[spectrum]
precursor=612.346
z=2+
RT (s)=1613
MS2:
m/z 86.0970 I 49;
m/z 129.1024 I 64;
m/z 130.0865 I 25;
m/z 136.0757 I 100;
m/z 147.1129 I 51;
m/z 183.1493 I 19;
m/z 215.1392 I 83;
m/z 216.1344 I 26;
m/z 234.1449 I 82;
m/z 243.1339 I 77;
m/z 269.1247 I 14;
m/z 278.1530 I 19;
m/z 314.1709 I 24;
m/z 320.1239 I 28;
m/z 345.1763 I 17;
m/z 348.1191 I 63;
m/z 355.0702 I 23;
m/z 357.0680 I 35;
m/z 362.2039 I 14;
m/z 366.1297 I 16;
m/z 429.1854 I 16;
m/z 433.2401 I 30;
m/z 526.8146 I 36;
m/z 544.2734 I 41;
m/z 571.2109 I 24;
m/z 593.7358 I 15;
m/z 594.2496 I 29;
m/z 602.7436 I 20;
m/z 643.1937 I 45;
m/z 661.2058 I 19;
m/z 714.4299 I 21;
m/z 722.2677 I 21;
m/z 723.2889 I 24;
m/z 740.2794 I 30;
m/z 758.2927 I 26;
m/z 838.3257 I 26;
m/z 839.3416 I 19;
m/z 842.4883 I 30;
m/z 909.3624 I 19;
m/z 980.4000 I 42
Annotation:
86.0970,immonium L/I
269.1247,b3
526.8146,y10^2
714.4299,y7
842.4883,y8
Ranking:
1. GNPIQASGKVPR, probability 0.90
Mods: none | Calculated monoisotopic mass: 1222.6782 Da | Matched intensity: 11% | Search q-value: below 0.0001 | Organism: Mus musculus | Observed mass: 1222.677 Da | Order not fixed by the main ion series: G1-N2, A6-R12

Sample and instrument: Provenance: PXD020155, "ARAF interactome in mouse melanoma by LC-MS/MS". The material is from Mus musculus. The sample: strain: NRAS-mutated mouse melanoma cells; material: cultured melanoma cells; medium: HAM F-12 with 10% fetal bovine serum; extract: anti-ARAF immunoprecipitation, on-bead tryptic digest. enzyme=trypsin. The measurements used Q Exactive HF-X as the mass spectrometer and HCD for fragmentation.